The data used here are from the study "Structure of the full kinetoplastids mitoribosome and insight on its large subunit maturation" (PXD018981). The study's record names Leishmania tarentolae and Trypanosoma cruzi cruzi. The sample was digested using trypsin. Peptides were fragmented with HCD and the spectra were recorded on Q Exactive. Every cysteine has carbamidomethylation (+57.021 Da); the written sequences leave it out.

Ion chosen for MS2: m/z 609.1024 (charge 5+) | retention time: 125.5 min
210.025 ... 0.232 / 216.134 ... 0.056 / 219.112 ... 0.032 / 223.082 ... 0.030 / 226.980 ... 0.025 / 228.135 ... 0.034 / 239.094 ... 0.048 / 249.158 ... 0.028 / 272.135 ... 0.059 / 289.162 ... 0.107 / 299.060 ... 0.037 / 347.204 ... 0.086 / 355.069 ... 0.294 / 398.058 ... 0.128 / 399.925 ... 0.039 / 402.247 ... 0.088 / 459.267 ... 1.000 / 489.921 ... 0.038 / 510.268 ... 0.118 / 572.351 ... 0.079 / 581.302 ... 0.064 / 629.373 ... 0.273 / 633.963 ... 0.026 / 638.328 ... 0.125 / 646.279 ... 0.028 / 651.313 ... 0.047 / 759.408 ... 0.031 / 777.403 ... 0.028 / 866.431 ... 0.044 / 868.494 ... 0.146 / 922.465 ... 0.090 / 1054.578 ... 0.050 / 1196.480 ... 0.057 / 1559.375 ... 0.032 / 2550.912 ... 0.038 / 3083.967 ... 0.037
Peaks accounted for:
289.162	y2
402.247	y3
459.267	y4
572.351	y5
629.373	y6
228.135	b2
868.494	b7
1054.578	b8
272.135	y2-NH3
Putative peptide: NILRENKWPAWMDHGADGTGYGIGLNR [90%]
Modified residues: none
Elemental formula: C134H201N41O39S
Explained intensity: 50%
Bond coverage: 8 of 26
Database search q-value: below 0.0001
Protein match: Uncharacterized protein (LtaPh_3637500, A0A640KV49)
Organism: Leishmania tarentolae
Precursor neutral mass: 3040.476 Da
Order not shown by the fragments: N1-I2, L3-K7, P9-Y21, N26-R27